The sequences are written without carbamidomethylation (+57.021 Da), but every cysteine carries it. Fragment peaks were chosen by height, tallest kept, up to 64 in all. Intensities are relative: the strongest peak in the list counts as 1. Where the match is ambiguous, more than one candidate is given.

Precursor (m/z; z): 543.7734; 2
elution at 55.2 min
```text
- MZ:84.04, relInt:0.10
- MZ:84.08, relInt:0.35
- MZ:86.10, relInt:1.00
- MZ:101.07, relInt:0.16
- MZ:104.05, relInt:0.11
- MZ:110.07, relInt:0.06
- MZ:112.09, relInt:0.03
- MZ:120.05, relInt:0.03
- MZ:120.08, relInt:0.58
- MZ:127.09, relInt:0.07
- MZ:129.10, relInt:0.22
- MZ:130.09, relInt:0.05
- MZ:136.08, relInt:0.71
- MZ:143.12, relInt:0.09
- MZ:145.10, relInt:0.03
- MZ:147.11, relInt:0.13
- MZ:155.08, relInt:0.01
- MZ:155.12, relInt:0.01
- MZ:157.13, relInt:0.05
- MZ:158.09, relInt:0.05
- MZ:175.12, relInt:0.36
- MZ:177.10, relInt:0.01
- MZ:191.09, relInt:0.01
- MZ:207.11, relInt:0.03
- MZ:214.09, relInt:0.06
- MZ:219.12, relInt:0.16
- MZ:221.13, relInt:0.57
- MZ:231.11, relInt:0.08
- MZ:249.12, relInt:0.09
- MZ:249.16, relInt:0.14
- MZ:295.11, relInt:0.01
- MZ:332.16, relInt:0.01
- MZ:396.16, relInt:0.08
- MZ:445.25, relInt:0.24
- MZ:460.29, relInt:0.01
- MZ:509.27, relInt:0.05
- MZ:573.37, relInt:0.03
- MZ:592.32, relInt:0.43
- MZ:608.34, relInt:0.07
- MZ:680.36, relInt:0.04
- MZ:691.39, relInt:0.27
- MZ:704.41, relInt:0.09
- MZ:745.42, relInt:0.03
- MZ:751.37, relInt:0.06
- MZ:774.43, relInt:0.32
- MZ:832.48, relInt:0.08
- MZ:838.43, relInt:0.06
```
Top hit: TFM(ox)VFGGGVR
Est. probability: 99%
Modifications: oxidation on M3
Backbone bonds with an ion: 5 of 9
Observed mass: 1085.532 Da
Order not fixed by the main ion series: T1-F2, G6-V9
Peak identities:
mz,ion
104.05,M immonium
112.09,R-NH3 immonium
120.08,F immonium
158.09,y1-NH3
175.12,y1
221.13,a2
231.11,b2-H2O
249.12,b2
295.11,internal FM(ox)
396.16,b3
445.25,y5
592.32,y6
691.39,y7
774.43,y8-CH4SO
838.43,y8

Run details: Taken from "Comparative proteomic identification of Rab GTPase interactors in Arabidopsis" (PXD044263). The biological material was derived from Arabidopsis thaliana. Recorded for this sample: strain: Col-0; material: roots; treatment: naphthyl acetic acid; dose: 5 µM; time: 3 days after treatment (17 days growth); medium: 0.3x Murashige and Skoog, 1% sucrose, liquid; extract: anti-GFP co-immunoprecipitation of crosslinked microsomes. Protein digestion was performed with trypsin. Source instrument: Q Exactive.